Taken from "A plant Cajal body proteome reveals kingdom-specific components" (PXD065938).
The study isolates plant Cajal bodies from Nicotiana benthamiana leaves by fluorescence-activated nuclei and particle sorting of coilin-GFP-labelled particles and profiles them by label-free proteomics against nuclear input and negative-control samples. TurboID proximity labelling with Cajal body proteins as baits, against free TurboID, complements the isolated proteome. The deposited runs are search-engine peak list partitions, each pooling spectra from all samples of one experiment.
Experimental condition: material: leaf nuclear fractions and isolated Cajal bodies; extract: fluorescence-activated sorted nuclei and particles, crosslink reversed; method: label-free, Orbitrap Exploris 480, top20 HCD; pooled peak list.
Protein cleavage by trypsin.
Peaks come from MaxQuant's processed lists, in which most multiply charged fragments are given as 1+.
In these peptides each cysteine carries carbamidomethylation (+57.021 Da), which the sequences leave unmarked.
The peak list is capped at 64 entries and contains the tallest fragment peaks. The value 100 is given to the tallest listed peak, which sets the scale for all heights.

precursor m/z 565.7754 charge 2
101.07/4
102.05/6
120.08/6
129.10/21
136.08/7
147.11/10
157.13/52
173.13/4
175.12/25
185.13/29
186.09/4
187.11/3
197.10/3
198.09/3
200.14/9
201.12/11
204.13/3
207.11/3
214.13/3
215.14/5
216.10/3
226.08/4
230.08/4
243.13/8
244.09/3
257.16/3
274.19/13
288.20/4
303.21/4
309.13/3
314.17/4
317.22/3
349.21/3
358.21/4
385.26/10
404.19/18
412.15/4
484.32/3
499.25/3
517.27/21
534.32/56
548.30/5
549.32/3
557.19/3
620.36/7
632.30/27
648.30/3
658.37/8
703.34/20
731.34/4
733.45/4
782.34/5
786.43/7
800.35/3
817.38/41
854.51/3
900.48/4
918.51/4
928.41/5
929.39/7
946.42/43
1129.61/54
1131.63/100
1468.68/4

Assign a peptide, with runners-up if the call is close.
ALENADLGGDR, probability 99%

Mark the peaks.
Imm-E at 102.05; a2 at 157.13; y1 at 175.12; b2 at 185.13; GGD internal at 230.08; b3 at 314.17; y4 at 404.19; b5 at 499.25; y5 at 517.27; y6 at 632.30; y7 at 703.34; y8-17 at 800.35; y8 at 817.38; y9-18 at 928.41; y9-17 at 929.39; y9 at 946.42

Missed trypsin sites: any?
Count: 0.

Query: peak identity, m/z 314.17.
The ion b3 accounts for m/z 314.17: the first 3 residues (ALE), charge 1+.

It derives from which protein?
3-oxoacyl-[acyl-carrier-protein] synthase I, chloroplastic (LOC104246986, A0A1U7YQU4, Nicotiana sylvestris), residues 138 to 148 (other genes whose proteins hold it: 2).

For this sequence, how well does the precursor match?
We calculate m/z 565.7755, so the error is -0.1 ppm.